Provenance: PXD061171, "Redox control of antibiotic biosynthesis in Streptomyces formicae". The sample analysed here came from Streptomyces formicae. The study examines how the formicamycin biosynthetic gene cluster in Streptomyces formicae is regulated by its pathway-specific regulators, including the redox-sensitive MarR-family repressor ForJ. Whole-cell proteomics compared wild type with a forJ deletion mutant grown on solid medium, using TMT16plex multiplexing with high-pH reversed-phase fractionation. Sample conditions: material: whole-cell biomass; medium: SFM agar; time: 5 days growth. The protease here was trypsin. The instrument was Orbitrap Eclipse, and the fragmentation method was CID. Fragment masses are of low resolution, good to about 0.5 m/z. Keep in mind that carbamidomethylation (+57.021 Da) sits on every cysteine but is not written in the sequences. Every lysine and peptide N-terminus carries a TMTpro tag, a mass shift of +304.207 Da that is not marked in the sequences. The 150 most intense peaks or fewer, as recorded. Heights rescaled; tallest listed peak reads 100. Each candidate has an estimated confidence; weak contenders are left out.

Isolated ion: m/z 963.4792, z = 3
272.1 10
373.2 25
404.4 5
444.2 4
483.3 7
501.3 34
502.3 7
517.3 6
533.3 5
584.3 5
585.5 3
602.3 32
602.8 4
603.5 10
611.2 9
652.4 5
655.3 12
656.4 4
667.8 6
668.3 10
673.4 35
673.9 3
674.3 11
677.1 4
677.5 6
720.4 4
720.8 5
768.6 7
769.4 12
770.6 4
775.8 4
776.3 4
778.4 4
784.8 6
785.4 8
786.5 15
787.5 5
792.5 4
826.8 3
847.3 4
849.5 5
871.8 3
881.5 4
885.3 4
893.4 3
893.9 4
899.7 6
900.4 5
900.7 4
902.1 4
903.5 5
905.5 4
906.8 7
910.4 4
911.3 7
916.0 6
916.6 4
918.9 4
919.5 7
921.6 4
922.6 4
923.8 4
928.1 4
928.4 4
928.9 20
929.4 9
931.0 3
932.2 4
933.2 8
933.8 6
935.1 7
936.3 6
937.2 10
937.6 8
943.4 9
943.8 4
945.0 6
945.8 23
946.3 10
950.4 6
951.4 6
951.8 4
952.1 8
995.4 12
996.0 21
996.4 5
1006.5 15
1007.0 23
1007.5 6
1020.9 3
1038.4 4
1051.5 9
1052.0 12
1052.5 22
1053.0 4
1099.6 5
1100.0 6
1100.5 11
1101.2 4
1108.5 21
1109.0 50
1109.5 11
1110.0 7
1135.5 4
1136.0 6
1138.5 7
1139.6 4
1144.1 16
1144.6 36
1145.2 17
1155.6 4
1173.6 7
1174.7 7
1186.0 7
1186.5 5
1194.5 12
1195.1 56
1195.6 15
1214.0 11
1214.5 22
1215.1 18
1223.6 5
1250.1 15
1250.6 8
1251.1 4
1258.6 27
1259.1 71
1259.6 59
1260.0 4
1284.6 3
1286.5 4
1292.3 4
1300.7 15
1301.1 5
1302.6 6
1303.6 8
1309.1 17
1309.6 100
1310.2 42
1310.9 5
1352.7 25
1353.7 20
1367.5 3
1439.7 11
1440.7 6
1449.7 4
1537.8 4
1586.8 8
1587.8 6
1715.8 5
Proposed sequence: VEGSDGTTSTLSFENCIIATGATPR (0.99)
Monoisotopic mass: 2887.4194 Da | Share of listed intensity explained: 41% | Cleavages seen: 19 of 24 | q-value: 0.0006 | Protein match: Dihydrolipoyl dehydrogenase (KY5_0322, A0A291Q0T0) | Position in protein: 126-150 | Species: Streptomyces formicae | Precursor neutral mass: 2887.416 Da | Residues the ladder does not order: G3-D5, T10-L11, N15-C16, P24-R25
Interpreted peaks:
y2 272.1
y3 373.2
b1 404.4
y4 444.2
y5-H2O 483.3
y5 501.3
y5+i 502.3
b2 533.3
y6-H2O 584.3
y6 602.3
y7-H2O 655.3
y7 673.4
b12^2 720.4
y14^2 or y8-NH3 769.4
y8 786.5
y8+i 787.5
b5 792.5
b6 849.5
y9-H2O 881.5
y17^2 919.5
b7 950.4
b16^2 995.4
b8 1051.5
b17^2 1052.5
b18^2 1109.0
b9 1138.5
b9+i 1139.6
b19^2 1144.1
y11-H2O 1155.6
y11 1173.6
b20^2 1194.5
b21-H2O^2 1214.0
b22^2 1259.1
y12 1302.6
b23^2 1309.6
b11 1352.7
b11+i 1353.7
b12 1439.7
b12+i 1440.7
y13 1449.7
b13 1586.8
b13+i 1587.8
b14 1715.8